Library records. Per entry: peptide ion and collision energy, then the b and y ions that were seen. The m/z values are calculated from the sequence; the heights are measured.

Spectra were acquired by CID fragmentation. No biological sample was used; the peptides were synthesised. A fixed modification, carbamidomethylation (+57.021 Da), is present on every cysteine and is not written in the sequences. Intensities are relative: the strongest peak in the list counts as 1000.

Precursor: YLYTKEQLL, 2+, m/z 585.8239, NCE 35
245.186  63 "y2"; 277.155  355 "b2"; 366.219  11 "y6^2+";
373.245  15 "y3"; 440.218  135 "b3"; 447.750  61 "y7^2+";
463.735  90 "b7^2+"; 502.287  65 "y4"; 504.292  20 "y8^2+";
520.277  491 "b8^2+"; 541.266  105 "b4"; 630.382  101 "y5";
669.361  35 "b5"; 731.430  239 "y6"; 798.403  26 "b6";
894.493  1000 "y7"; 926.462  125 "b7"; 1007.577  17 "y8";
1039.546  69 "b8"

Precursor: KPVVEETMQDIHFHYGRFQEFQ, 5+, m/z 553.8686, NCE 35
226.155  217 "b2"; 277.171  148 "b5^2+"; 294.145  57 "y2";
325.223  155 "b3"; 341.692  97 "b6^2+"; 392.216  137 "b7^2+";
404.525  8 "y9^3+"; 423.187  21 "y3"; 424.292  303 "b4";
427.711  147 "y6^2+"; 453.547  46 "y10^3+"; 456.222  16 "y7^2+";
457.736  28 "b8^2+"; 499.234  81 "y11^3+"; 521.766  647 "b9^2+";
536.928  255 "y12^3+"; 537.754  263 "y8^2+"; 553.334  1 "b5";
564.612  41 "b14^3+"; 575.271  190 "y13^3+"; 579.279  68 "b10^2+";
606.283  44 "y9^2+"; 661.637  706 "y15^3+"; 679.817  943 "y10^2+";
682.377  189 "b6"; 690.007  1000 "b17^3+"; 698.314  23 "y5";
704.350  23 "b12^2+"; 739.030  750 "b18^3+"; 748.347  107 "y11^2+";
777.885  12 "b13^2+"; 781.348  116 "y18^3+"; 781.716  116 "b19^3+";
783.425  130 "b7"; 804.889  14 "y12^2+"; 814.371  5 "y19^3+";
824.730  400 "b20^3+"; 846.414  12 "b14^2+"; 847.394  8 "y20^3+";
854.416  36 "y6"; 862.402  31 "y13^2+"; 873.753  24 "b21^3+";
879.745  10 "y21^3+"; 911.437  6 "y7"; 914.465  17 "b8";
926.432  20 "y14^2+"; 956.457  2 "b16^2+"; 991.952  6 "y15^2+";
1034.507  7 "b17^2+"; 1042.476  1 "y16^2+"; 1042.524  1 "b9";
1074.500  1 "y8"; 1157.551  1 "b10"; 1171.518  1 "y18^2+";
1211.559  1 "y9"; 1407.694  1 "b12"

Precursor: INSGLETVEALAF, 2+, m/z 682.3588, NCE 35
228.134  43 "b2"; 237.123  233 "y2"; 315.166  42 "b3";
350.207  35 "y3"; 372.188  38 "b4"; 421.245  112 "y4";
485.272  143 "b5"; 550.287  572 "y5"; 614.314  477 "b6";
649.356  1000 "y6"; 715.362  157 "b7"; 750.403  319 "y7";
814.430  495 "b8"; 879.446  116 "y8"; 943.473  174 "b9";
992.530  31 "y9"; 1014.510  296 "b10"; 1049.551  47 "y10";
1127.594  699 "b11"; 1136.583  35 "y11"; 1198.631  334 "b12";
1250.626  17 "y12"

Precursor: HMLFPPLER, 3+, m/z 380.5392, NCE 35
175.119  2 "y1"; 191.599  1 "b3^2+"; 209.126  1 "y3^2+";
257.653  46 "y4^2+"; 265.133  28 "b4^2+"; 269.107  15 "b2";
304.162  38 "y2"; 306.179  1000 "y5^2+"; 313.660  394 "b5^2+";
362.186  97 "b6^2+"; 382.191  1 "b3"; 417.246  109 "y3";
418.728  42 "b7^2+"; 483.249  4 "b8^2+"; 514.298  885 "y4";
529.259  988 "b4"; 611.351  73 "y5"; 626.312  22 "b5";
758.420  1 "y6"; 836.449  1 "b7"

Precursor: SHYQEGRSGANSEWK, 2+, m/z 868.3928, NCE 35
333.192  285 "y2"; 388.162  170 "b3"; 396.188  5 "y7^2+";
439.704  9 "y8^2+"; 462.235  21 "y3"; 516.220  106 "b4";
537.242  20 "b10^2+"; 546.265  5 "y10^2+"; 549.267  87 "y4";
594.263  118 "b11^2+"; 637.779  108 "b12^2+"; 645.263  216 "b5";
663.310  99 "y5"; 674.816  35 "y12^2+"; 702.284  654 "b6";
702.300  654 "b13^2+"; 734.347  67 "y6"; 756.347  903 "y13^2+";
791.368  68 "y7"; 795.340  921 "b14^2+"; 824.877  139 "y14^2+";
858.385  274 "b7"; 878.400  72 "y8"; 945.417  109 "b8";
1002.439  89 "b9"; 1034.501  67 "y9"; 1073.476  213 "b10";
1091.523  458 "y10"; 1187.519  236 "b11"; 1220.565  217 "y11";
1274.551  86 "b12"; 1348.624  225 "y12"; 1403.594  1000 "b13";
1511.687  258 "y13"; 1589.673  69 "b14"

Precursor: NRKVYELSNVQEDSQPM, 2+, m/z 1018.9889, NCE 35
399.246  23 "b3"; 462.202  17 "y4"; 498.315  79 "b4";
661.378  71 "b5"; 666.357  50 "b11^2+"; 706.271  39 "y6";
730.878  47 "b12^2+"; 788.392  205 "b13^2+"; 790.421  149 "b6";
831.908  40 "b14^2+"; 834.330  81 "y7"; 883.917  17 "y15^2+";
895.937  1000 "b15^2+"; 903.505  247 "b7"; 933.398  69 "y8";
944.463  104 "b16^2+"; 961.967  71 "y16^2+"; 990.537  86 "b8";
1104.580  67 "b9"; 1134.473  10 "y10"; 1203.648  261 "b10";
1247.557  20 "y11"; 1331.707  102 "b11"; 1376.600  12 "y12";
1460.749  76 "b12"; 1539.663  18 "y13"; 1575.776  215 "b13";
1662.808  38 "b14"; 1766.827  14 "y15"; 1790.867  82 "b15"

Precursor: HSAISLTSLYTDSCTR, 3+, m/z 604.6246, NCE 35
175.119  103 "y1"; 205.113  2 "b4^2+"; 218.602  4 "y3^2+";
225.098  51 "b2"; 262.118  42 "y4^2+"; 276.167  422 "y2";
296.135  21 "b3"; 305.171  42 "b6^2+"; 355.695  71 "b7^2+";
370.156  66 "y6^2+"; 399.211  58 "b8^2+"; 409.219  49 "b4";
436.197  143 "y3"; 451.687  218 "y7^2+"; 455.753  335 "b9^2+";
496.251  76 "b5"; 508.229  83 "y8^2+"; 523.229  255 "y4";
537.285  1000 "b10^2+"; 609.336  80 "b6"; 638.256  473 "y5";
645.322  129 "b12^2+"; 658.811  45 "y11^2+"; 688.838  317 "b13^2+";
702.327  46 "y12^2+"; 710.383  91 "b7"; 739.304  724 "y6";
758.869  28 "y13^2+"; 768.854  158 "b14^2+"; 794.388  81 "y14^2+";
797.415  219 "b8"; 819.377  173 "b15^2+"; 837.904  14 "y15^2+";
902.367  668 "y7"; 910.499  381 "b9"; 1015.451  17 "y8";
1073.563  25 "b10"; 1102.483  14 "y9"; 1289.637  3 "b12"

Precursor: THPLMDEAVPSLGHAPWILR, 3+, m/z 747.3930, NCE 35
239.114  42 "b2"; 288.203  1 "y2"; 336.167  2 "b3";
348.163  1 "b6^2+"; 378.232  1 "y6^2+"; 401.287  2 "y3";
412.684  1 "b7^2+"; 446.761  8 "y7^2+"; 448.203  3 "b8^2+";
449.251  4 "b4"; 475.272  4 "y8^2+"; 497.737  2 "b9^2+";
546.263  2 "b10^2+"; 575.330  3 "y10^2+"; 580.291  5 "b5";
587.366  3 "y4"; 623.856  70 "y11^2+"; 646.321  2 "b12^2+";
673.391  11 "y12^2+"; 674.832  4 "b13^2+"; 684.419  36 "y5";
695.318  8 "b6"; 708.909  9 "y13^2+"; 743.361  1 "b14^2+";
755.456  17 "y6"; 773.430  11 "y14^2+"; 778.880  14 "b15^2+";
824.361  4 "b7"; 827.406  1 "b16^2+"; 830.944  15 "y15^2+";
892.515  10 "y7"; 895.398  12 "b8"; 896.464  19 "y16^2+";
920.446  5 "b17^2+"; 949.537  21 "y8"; 953.006  18 "y17^2+";
994.466  32 "b9"; 1001.533  1000 "y18^2+"; 1033.530  6 "b19^2+";
1062.621  5 "y9"; 1070.062  1 "y19^2+"; 1091.519  1 "b10";
1149.653  3 "y10"; 1178.551  1 "b11"; 1246.705  69 "y11";
1291.635  1 "b12"; 1345.774  6 "y12"; 1348.657  2 "b13";
1416.811  2 "y13"; 1545.854  1 "y14"